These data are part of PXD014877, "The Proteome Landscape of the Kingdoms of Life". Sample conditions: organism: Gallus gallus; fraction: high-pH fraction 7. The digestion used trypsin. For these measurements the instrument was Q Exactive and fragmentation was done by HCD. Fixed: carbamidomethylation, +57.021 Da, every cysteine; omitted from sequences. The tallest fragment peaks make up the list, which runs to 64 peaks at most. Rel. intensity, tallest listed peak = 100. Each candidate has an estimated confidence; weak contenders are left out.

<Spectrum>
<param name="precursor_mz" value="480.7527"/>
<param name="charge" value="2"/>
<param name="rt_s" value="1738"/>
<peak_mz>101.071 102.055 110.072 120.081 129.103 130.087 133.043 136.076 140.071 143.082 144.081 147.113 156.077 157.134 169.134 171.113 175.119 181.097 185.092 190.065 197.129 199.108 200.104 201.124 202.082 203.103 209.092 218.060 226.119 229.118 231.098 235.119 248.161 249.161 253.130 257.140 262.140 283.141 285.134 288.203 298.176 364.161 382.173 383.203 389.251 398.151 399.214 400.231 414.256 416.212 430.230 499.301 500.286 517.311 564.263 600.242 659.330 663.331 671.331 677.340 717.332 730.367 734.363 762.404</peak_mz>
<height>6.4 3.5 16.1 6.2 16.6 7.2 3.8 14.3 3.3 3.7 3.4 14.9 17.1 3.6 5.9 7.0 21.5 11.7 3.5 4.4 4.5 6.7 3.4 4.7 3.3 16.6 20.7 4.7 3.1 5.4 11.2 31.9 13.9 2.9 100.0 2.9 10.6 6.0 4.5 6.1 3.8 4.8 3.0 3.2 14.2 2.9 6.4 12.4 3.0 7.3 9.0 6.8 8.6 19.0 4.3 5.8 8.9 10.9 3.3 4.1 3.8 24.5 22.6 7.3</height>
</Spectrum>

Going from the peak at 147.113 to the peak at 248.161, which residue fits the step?
The spacing comes out at 101.048. That corresponds to threonine (T), residue mass 101.048.

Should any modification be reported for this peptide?
None.

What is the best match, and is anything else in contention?
TPVVNSDTK (very high, 99%)

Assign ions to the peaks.
y1 at 147.11, y2 at 248.16, y5 at 564.26, y6 at 663.33, y7 at 762.40, y8^2 at 430.23, b2 at 199.11, b3 at 298.18, y1-18 at 129.10, y1-17 at 130.09, b2-18 at 181.10, a2 at 171.11

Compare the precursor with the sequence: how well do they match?
Theoretical m/z = 480.7535, thus error = -1.6 ppm.